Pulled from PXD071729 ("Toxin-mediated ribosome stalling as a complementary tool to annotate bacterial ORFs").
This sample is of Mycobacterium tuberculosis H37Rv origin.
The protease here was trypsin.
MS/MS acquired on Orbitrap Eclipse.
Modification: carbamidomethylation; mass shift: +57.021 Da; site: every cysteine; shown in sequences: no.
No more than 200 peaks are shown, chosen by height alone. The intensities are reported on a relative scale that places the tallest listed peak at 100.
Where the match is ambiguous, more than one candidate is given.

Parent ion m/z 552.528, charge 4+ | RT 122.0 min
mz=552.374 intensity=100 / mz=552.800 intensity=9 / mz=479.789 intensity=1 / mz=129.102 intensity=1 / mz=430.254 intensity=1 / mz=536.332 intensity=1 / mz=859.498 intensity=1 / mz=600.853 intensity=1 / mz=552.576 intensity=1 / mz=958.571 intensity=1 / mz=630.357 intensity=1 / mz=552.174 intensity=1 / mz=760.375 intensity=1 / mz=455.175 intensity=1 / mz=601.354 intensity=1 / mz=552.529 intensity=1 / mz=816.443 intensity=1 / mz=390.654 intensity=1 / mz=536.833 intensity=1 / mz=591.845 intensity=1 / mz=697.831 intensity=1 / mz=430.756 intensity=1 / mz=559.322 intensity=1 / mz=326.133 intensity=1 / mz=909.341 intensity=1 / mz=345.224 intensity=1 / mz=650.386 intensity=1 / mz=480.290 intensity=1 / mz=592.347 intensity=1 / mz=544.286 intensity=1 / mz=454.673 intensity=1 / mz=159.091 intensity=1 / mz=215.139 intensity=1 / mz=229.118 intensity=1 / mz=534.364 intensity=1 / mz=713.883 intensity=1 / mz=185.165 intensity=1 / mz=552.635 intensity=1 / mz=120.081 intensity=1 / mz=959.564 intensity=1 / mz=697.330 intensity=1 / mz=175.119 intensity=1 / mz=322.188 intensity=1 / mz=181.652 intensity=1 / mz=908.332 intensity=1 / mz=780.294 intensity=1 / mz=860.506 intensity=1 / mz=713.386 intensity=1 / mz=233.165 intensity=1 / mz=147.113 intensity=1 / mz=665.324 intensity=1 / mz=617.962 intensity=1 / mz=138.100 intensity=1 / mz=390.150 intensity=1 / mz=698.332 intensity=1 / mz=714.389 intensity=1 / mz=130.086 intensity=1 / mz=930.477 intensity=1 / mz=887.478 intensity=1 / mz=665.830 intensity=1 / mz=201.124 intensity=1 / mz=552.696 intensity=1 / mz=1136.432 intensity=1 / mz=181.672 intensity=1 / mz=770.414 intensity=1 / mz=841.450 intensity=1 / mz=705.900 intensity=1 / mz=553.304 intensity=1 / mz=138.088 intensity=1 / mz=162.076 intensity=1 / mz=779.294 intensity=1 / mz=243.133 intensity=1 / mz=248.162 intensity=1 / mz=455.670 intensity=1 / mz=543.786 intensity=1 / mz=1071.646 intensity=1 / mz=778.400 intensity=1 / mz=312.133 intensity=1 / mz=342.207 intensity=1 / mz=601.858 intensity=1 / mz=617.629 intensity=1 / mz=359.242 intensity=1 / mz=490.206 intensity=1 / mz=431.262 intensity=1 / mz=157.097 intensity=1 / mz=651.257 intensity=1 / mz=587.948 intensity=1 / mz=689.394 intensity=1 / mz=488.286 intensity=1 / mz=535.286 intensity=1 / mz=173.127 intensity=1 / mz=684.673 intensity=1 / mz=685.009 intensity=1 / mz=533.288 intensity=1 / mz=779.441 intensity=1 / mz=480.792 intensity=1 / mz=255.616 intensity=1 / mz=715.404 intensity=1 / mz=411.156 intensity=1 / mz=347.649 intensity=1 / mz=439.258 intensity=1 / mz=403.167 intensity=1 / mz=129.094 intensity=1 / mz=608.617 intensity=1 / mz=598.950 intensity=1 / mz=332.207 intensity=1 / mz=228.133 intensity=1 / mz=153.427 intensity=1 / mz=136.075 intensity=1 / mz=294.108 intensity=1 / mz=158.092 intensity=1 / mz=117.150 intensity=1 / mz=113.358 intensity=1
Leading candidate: GVINVNEEVEIVGIRPSTTK plus an iron(III) ion in place of three protons (+52.911 Da), site not determined (0.90)
From protein: Elongation factor Tu (tuf, P9WNN1)
Assignments: 129.10 a2, 130.09 y1-NH3, 147.11 y1, 157.10 b2, 248.16 y2, 430.25 y8^2, 430.76 y8^2 13C, 431.26 y8^2 13C2, 479.79 y9^2, 480.29 y9^2 13C, 480.79 y9^2 13C2, 533.29 y5, 536.33 y10^2, 536.83 y10^2 13C, 552.53 prec^4, 591.85 y11-H2O^2, 592.35 y11-H2O^2 13C, 600.85 y11^2, 601.35 y11^2 13C, 601.86 y11^2 13C2, 650.39 y12^2, 689.39 y6, 705.90 y13-H2O^2, 779.29 b7, 859.50 y8, 860.51 y8 13C, 908.33 b8, 958.57 y9, 1071.65 y10, 1136.43 b10